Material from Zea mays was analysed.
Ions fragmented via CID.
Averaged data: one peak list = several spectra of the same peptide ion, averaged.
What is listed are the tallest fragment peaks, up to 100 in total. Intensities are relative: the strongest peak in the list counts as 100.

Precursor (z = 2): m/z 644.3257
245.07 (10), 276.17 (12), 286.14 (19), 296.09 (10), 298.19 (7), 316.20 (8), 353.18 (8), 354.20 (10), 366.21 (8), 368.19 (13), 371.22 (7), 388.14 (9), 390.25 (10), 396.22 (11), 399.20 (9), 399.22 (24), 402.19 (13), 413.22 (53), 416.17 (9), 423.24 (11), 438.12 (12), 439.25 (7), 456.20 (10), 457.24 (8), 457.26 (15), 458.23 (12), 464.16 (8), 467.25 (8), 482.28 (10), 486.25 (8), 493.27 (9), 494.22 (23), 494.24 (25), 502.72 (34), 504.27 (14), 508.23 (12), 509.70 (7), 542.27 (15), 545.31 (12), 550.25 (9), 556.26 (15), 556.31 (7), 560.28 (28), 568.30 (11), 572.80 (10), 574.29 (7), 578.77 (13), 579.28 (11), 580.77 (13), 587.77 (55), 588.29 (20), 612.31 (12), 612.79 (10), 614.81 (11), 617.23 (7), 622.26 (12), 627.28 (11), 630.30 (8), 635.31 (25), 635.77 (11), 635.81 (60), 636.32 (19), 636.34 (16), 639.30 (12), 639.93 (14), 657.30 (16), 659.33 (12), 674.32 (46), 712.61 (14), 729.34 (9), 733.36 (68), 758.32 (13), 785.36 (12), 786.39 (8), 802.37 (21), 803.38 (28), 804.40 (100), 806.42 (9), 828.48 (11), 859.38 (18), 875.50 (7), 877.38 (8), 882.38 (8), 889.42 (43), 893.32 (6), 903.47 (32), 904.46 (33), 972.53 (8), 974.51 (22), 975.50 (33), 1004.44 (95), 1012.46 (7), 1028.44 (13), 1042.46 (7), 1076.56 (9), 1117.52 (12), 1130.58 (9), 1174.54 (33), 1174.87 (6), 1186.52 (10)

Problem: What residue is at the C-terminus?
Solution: R = arginine.

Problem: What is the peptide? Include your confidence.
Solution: IGLDSQNFHTR [99%]

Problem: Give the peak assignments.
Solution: [(276.17, "y2"), (286.14, "int GLD"), (371.22, "a4"), (399.22, "b4"), (413.22, "y3"), (486.25, "b5"), (494.22, "y8-NH3++"), (502.72, "y8++"), (542.27, "y4-H2O"), (550.25, "y9-H2O++"), (560.28, "y4"), (578.77, "y10-H2O++"), (579.28, "y10-H2O++ isotope"), (587.77, "y10++"), (635.31, "precursor-H2O++"), (635.81, "precursor-NH3++"), (657.30, "y5-NH3"), (674.32, "y5"), (785.36, "y6-NH3"), (802.37, "y6"), (889.42, "y7"), (1004.44, "y8"), (1012.46, "b9"), (1117.52, "y9"), (1174.54, "y10")]

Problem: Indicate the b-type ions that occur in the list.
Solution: b4, b5 and b9.

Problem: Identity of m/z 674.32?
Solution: The m/z 674.32 peak is y5, meaning the last 5 residues (NFHTR), charge 1+.

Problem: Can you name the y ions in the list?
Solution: y2, y3, y4, y5, y6, y7, y8, y9 and y10.